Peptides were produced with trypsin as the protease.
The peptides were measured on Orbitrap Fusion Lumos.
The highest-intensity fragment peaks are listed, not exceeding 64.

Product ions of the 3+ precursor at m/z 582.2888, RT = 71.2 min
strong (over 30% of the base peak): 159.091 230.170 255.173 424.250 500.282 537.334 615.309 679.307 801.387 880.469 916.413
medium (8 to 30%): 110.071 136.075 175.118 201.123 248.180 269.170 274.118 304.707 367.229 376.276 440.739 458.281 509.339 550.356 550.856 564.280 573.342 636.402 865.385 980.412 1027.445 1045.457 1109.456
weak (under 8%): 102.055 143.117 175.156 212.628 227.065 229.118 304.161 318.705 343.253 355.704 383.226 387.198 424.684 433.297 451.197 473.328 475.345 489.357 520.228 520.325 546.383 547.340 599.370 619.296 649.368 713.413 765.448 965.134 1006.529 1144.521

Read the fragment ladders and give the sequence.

Precursor m/z 582.2888, charge 3+, neutral mass 1743.845 Da.

y ladder (C-terminus first), start = water + proton (19.018):
y1 175.118: +156.100 = R
y2 304.161: +129.043 = E
y3 451.197: +147.036 = M(+15.99)
y4 564.280: +113.083 = L/I
y5 679.307: +115.027 = D
y6 865.385: +186.078 = W
y7 980.412: +115.027 = D
y8 1109.456: +129.044 = E
From: last y ion; to: whole peptide (MH+); difference: 635.40 = a stretch of undetermined residues

The b series is read from the N-terminus and starts from a proton (1.007):
b1 367.229: +366.222 = H with the terminal +229.16
b2 424.250: +57.021 = G
b3 537.334: +113.084 = L/I
b4 636.402: +99.068 = V
b5 765.448: +129.046 = E
b6 880.469: +115.021 = D

Assigned peptide [TMT6plex]-HGIVEDWDLM[Oxidation]ER, theoretical mass 1743.845 Da. The masses do not tell L from I, so that choice is not read from the ladders.

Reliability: firm, 99%
Ions assigned:
102.06,imm E
110.07,imm H
159.09,imm W
175.12,y1
201.12,int(VE-CO)
212.63,b2++
229.12,int(VE)
230.17,intact tag
269.17,b3++
304.16,y2
318.71,b4++
367.23,b1
383.23,b5++
387.20,y3-CH4SO
424.25,b2
424.68,y6-NH3++
440.74,b6++
451.20,y3
500.28,y4-CH4SO
509.34,a3
537.33,b3
564.28,y4
615.31,y5-CH4SO
636.40,b4
679.31,y5
765.45,b5
801.39,y6-CH4SO
865.39,y6
880.47,b6
916.41,y7-CH4SO
980.41,y7
1045.46,y8-CH4SO
1109.46,y8
1144.52,y9-CH4SO